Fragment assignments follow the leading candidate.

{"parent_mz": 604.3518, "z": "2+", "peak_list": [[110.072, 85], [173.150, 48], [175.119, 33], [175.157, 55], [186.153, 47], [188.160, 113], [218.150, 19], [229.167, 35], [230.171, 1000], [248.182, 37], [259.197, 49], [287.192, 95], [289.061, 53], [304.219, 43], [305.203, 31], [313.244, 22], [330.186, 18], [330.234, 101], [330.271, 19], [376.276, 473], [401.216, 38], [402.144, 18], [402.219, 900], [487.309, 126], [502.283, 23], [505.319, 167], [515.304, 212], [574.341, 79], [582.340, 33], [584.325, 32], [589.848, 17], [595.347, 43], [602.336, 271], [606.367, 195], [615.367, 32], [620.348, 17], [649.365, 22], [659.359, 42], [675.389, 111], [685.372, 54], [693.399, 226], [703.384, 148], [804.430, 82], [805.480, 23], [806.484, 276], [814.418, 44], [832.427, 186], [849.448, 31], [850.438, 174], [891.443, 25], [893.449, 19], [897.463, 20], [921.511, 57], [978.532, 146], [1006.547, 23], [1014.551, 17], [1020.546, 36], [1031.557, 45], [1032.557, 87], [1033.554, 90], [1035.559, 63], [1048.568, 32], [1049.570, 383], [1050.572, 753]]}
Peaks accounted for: tag ion 230.171 | a1 259.197 | b1 287.192 | y1 376.276 | b2 402.219 | a3 487.309 | y2 505.319 | b3 515.304 | a4 574.341 | b4-H2O 584.325 | parent-H2O 2+ 595.347 | b4 602.336 | y3 606.367 | y4-H2O 675.389 | b5-H2O 685.372 | y4 693.399 | b5 703.384 | a6 804.430 | y5 806.484 | b6-H2O 814.418 | b6 832.427 | y6 921.511
Interpretation: (tmt)-GN(deam)LSTEK(tmt)
ID confidence: 0.99
Error: +2.4 ppm; Explained intensity: 62%; Organism: Mus musculus; Measured neutral mass: 1206.689 Da; Order taken from the database: none

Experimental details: Biological source: Mus musculus. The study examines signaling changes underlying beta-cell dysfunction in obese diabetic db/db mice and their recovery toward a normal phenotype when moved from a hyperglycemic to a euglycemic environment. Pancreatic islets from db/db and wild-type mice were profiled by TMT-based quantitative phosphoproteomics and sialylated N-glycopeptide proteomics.